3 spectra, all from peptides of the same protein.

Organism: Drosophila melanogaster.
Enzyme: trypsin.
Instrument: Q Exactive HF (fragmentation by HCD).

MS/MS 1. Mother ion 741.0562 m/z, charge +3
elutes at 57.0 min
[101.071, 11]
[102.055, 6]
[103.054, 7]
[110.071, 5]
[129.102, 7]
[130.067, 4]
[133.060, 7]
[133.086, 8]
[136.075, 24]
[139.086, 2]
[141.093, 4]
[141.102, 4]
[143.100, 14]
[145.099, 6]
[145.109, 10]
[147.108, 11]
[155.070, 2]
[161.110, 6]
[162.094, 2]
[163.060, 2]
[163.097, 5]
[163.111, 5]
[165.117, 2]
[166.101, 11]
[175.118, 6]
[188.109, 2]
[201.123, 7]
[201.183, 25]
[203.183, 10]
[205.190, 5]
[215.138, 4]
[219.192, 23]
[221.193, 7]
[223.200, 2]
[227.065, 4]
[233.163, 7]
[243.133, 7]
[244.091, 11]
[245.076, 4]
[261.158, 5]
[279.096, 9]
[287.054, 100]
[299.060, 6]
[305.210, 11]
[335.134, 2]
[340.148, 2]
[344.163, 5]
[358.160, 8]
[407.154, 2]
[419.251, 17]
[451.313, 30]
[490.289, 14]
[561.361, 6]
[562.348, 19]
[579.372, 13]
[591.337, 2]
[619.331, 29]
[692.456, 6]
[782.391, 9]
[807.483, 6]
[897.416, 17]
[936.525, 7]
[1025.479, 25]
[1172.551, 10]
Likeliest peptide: [iTRAQ8plex]-NAEYDQFLEDIQK[iTRAQ8plex] (99%)
What each peak is:
ion	m/z
y_1+	451.31
y_2+	579.37
y_3+	692.46
y_4+	807.48
y_5+	936.53
b_1+	419.25
b_2+	490.29
b_3+	619.33
b_4+	782.39
b_5+	897.42
b_6+	1025.48
b_7+	1172.55
y_2-H2O+	561.36
y_2-NH3+	562.35
a_3+	591.34
int(LED-H2O)	340.15
int(LED)	358.16
int(YDQ)	407.15
immonium Q	101.07
immonium E	102.06
immonium Y	136.08
whole tag	305.21

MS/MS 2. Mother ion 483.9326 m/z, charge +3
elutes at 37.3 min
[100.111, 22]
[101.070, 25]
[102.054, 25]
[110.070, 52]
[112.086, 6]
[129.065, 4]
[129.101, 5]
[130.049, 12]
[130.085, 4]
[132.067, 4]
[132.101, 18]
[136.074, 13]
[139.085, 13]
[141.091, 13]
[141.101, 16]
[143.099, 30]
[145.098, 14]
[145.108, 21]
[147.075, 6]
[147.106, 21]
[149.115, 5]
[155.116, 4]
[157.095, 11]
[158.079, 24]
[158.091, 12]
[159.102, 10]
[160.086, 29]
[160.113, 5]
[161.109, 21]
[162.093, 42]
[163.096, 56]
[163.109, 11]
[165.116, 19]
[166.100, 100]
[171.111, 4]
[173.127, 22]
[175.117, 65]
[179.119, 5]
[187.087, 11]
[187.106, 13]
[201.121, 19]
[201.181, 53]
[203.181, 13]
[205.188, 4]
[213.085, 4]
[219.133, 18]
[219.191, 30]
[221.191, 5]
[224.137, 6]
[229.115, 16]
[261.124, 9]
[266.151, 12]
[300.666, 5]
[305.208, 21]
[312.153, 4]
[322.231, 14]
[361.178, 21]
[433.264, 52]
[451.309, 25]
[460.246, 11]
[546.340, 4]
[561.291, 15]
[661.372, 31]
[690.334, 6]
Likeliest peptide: [iTRAQ8plex]-QIDVETVADR (99%)
What each peak is:
ion	m/z
y_1+	175.12
y_3+	361.18
y_4+	460.25
y_5+	561.29
y_6+	690.33
b_1+	433.26
b_2+	546.34
b_3+	661.37
y_1-NH3+	158.09
immonium Q	101.07
immonium E	102.05
immonium R-NH3	112.09
whole tag	305.21

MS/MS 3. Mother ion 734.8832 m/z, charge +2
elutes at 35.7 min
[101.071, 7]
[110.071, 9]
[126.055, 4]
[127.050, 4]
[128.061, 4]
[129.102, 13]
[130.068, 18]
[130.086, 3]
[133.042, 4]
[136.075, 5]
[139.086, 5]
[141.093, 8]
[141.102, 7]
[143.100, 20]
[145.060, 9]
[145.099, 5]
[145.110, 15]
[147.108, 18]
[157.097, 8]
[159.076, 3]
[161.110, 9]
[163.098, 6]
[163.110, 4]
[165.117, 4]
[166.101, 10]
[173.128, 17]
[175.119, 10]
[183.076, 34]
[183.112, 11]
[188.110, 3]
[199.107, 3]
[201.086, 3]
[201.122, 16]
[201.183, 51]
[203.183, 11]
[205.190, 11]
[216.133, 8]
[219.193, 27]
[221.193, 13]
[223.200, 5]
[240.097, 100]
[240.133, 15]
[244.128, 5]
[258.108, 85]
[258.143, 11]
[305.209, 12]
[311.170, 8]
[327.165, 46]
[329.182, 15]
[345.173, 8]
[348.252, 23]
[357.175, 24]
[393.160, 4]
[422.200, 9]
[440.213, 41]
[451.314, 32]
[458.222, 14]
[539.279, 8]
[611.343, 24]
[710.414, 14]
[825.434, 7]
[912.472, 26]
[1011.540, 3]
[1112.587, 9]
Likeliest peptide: [Acetyl]-ASGVTVSDVC[Carbamidomethyl]K[iTRAQ8plex] (99%)
What each peak is:
ion	m/z
y_1+	451.31
y_2+	611.34
y_3+	710.41
y_4+	825.43
y_5+	912.47
y_6+	1011.54
y_7+	1112.59
b_2+	201.09
b_3+	258.11
b_4+	357.18
b_5+	458.22
b_2-H2O+	183.08
b_3-H2O+	240.10
b_5-H2O+	440.21
b_6-H2O+	539.28
a_4+	329.18
int(SG-H2O)	127.05
int(GV-CO)	129.10
int(SG)	145.06
int(GV)	157.10
int(VT-CO)	173.13
int(VT-H2O)	183.11
int(VT)	201.12
int(GVT-H2O)	240.13
int(SGV)	244.13
int(GVT)	258.14
int(SGVT)	345.17
immonium C(cam)	133.04
whole tag	305.21

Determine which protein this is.
Cofilin/actin-depolymerizing factor homolog (tsr, P45594).

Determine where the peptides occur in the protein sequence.
ASGVTVSDVCK (2-12), QIDVETVADR (36-45), NAEYDQFLEDIQK (46-58).

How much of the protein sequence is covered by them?
Sequence coverage is 23% (34 of 148 residues).